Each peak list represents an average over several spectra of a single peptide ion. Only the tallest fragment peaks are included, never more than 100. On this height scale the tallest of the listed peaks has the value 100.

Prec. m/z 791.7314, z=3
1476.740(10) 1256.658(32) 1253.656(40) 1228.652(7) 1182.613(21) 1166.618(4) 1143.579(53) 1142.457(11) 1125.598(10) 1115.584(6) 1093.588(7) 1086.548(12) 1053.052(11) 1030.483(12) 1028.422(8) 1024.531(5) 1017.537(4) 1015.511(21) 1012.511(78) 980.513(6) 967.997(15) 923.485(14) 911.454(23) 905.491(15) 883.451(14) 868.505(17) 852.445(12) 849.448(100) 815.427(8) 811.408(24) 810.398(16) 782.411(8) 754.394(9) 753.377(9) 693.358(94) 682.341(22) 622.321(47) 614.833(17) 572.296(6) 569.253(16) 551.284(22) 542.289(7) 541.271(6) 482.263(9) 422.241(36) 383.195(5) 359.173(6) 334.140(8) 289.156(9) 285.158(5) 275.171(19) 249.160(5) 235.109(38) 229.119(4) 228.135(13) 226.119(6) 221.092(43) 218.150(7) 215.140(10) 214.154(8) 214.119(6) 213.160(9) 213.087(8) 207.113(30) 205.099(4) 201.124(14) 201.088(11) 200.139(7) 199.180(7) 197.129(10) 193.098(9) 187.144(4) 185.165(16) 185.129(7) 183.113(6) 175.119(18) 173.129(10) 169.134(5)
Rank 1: YGILGVEM(cam)EAAGIYGVAAEFGAK 0.70; alternatively YGILGVEME(cam)AAGIYGVAAEFGAK 0.10; alternatively YGILGVE(cam)MEAAGIYGVAAEFGAK 0.10
Species: Escherichia coli
Assigned peaks for the first candidate: 218.150 = y2; 275.171 = y3; 422.241 = y4; 551.284 = y5; 622.321 = y6; 693.358 = y7; 849.448 = y9; 1012.511 = y10; 1125.598 = y11; 1182.613 = y12; 1253.656 = y13; 221.092 = b2; 200.139 = y2-H2O; 201.124 = y2-NH3; 193.098 = a2; 201.088 = internal EA; 205.099 = internal FG; 228.135 = internal GVA; 229.119 = internal VE; 334.140 = internal EFG

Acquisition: The biological source of the sample is Escherichia coli. Fragmented using HCD.